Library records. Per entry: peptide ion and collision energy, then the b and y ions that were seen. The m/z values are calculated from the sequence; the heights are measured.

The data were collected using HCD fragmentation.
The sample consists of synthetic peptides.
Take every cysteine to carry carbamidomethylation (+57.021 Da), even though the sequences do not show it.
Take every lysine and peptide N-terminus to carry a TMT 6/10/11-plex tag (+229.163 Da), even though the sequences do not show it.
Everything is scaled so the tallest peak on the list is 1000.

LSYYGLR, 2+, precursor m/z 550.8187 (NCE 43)
175.12|1000 [y1]
288.20|50 [y2]
343.25|330 [b1]
345.22|60 [y3]
430.29|550 [b2]
508.29|60 [y4]
593.35|400 [b3]
756.41|100 [b4]
758.38|110 [y6]
813.43|130 [b5]

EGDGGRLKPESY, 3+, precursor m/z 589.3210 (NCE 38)
182.08|90 [y1]
269.11|80 [y2]
359.21|120 [b1]
401.21|130 [b6 2+]
416.23|70 [b2]
457.75|10 [b7 2+]
495.21|150 [y4]
531.26|730 [b3]
561.33|10 [y7 2+]
588.28|50 [b4]
618.35|1000 [y9 2+]
636.38|20 [b8 2+]
645.30|30 [b5]
675.86|40 [y10 2+]
704.38|130 [y11 2+]
749.42|10 [b10 2+]
852.47|50 [y5]
914.49|20 [b7]
965.55|30 [y6]

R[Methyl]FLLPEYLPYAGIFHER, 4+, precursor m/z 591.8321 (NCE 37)
175.12|190 [y1]
221.11|100 [y3 2+]
294.65|150 [y4 2+]
304.16|80 [y2]
379.70|60 [y6 2+]
387.27|60 [b4 2+]
415.22|60 [y7 2+]
435.79|20 [b5 2+]
441.22|250 [y3]
496.75|20 [y8 2+]
500.31|770 [b6 2+]
545.28|50 [y9 2+]
581.84|1000 [b7 2+]
588.29|390 [y4]
638.39|930 [b8 2+]
686.91|120 [b9 2+]
701.37|50 [y5]
758.39|320 [y6]
768.44|140 [b10 2+]
829.43|340 [y7]
832.47|130 [b12 2+]
992.49|140 [y8]
999.62|140 [b6]
1089.55|170 [y9]
1162.68|100 [b7]
1275.77|90 [b8]

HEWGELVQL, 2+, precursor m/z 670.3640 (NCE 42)
132.10|170 [y1]
260.16|110 [y2]
367.23|570 [b1]
370.19|840 [b4 2+]
434.71|720 [b5 2+]
491.25|80 [b6 2+]
496.27|830 [b2]
682.35|220 [b3]
739.37|320 [b4]
868.42|1000 [b5]
981.50|210 [b6]
1080.57|20 [b7]

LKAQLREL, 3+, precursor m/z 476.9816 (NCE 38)
132.10|125 [y1]
343.25|167 [b1]
350.76|208 [b2 2+]
386.28|333 [b3 2+]
417.25|42 [y3]
450.31|1000 [b4 2+]
506.85|417 [b5 2+]
530.33|83 [y4]
543.85|292 [y7 2+]
658.39|42 [y5]
729.43|125 [y6]

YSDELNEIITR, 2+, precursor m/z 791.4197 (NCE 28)
175.12|440 [y1]
276.17|70 [y2]
389.25|90 [y3]
393.23|410 [b1]
480.27|120 [b2]
502.33|490 [y4]
595.29|1000 [b3]
724.34|280 [b4]
745.42|90 [y6]
837.42|160 [b5]
858.50|230 [y7]
951.46|120 [b6]
987.55|760 [y8]
1080.50|540 [b7]
1102.57|110 [y9]
1189.61|310 [y10]
1193.59|230 [b8]
1306.67|160 [b9]
1407.72|100 [b10]

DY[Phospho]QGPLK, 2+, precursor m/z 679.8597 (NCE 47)
345.20|1000 [b1]
376.28|780 [y1]
489.36|60 [y2]
586.41|220 [y3]
588.23|270 [b2]
643.43|320 [y4]
716.29|210 [b3]
771.49|20 [y5]
773.31|180 [b4]
870.36|50 [b5]
983.44|40 [b6]